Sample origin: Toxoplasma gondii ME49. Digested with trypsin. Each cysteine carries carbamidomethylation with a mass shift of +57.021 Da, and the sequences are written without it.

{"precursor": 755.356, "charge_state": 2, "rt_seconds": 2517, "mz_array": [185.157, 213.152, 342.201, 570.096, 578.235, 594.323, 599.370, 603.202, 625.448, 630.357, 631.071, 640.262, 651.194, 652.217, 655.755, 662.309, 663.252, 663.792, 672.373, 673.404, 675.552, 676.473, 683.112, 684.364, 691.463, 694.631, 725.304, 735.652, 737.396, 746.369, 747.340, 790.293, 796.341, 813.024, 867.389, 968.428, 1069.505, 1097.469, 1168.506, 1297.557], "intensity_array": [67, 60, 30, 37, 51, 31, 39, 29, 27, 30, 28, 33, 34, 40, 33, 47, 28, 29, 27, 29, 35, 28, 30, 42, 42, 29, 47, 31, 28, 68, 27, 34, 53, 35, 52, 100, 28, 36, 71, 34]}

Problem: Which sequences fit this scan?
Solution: VLEAETAAFADGCR, 0.99

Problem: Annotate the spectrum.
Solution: 578.235 (y5) | 725.304 (y6) | 796.341 (y7) | 968.428 (y9) | 1097.469 (y10) | 1168.506 (y11) | 1297.557 (y12) | 342.201 (b3)

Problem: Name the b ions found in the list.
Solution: b3.